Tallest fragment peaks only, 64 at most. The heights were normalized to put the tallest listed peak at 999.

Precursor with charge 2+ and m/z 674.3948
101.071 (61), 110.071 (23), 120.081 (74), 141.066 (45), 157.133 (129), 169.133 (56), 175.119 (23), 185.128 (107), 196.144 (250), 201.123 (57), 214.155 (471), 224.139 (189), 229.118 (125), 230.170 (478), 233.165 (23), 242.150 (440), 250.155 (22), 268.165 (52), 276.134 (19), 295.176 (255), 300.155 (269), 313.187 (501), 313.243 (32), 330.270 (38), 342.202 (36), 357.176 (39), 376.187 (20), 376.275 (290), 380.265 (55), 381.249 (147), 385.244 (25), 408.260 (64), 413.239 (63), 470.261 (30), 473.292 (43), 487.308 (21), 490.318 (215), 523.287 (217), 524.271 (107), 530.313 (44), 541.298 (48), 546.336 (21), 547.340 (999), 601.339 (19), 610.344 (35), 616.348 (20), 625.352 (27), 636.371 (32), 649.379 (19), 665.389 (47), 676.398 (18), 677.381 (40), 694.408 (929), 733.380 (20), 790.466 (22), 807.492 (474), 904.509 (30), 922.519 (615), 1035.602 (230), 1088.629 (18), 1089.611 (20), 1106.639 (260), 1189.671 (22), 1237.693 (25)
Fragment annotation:
a1 101.07
immonium F 120.08
internal LA-CO 157.13
internal LA 185.13
internal ID-CO 201.12
a2 214.16
b2-H2O 224.14
internal ID 229.12
tag ion 230.17
b2 242.15
b3-H2O 295.18
internal AID 300.16
b3 313.19
internal IDL 342.20
internal DLF 376.19
y1 376.28
b4-H2O 408.26
internal LAID 413.24
y2-NH3 473.29
y2 490.32
b5-H2O 523.29
b5-NH3 524.27
y3-NH3 530.31
b5 541.30
y3 547.34
b6-H2O 636.37
precursor-H2O++ 665.39
y4-H2O 676.40
y4-NH3 677.38
y4 694.41
y5-NH3 790.47
y5 807.49
y6-H2O 904.51
y6 922.52
y7 1035.60
y8-H2O 1088.63
y8-NH3 1089.61
y8 1106.64
Matches:
* QLAIDLFGNK(tmt) - almost certain
PTMs: a TMT 6/10/11-plex tag on K10
Molecular formula: C59[13C]4H103N14[15N]O17
Calculated mass: 1346.7761 Da
Precursor error: -0.8 ppm
Intensity explained: 88%
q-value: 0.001
Species: Staphylococcus aureus
Observed mass: 1346.775 Da
Order not shown by the fragments: Q1-L2

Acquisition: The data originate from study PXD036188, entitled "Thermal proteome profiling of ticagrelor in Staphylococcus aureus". This one is from Staphylococcus aureus. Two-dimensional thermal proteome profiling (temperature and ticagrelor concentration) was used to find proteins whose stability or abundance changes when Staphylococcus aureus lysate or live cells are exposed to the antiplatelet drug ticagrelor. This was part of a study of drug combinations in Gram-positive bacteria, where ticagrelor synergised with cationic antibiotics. Sample conditions: tmt mix: ticagrelor doses and temperatures (2D thermal proteome profiling). Protein digestion was performed with trypsin. MS/MS acquired on Q Exactive.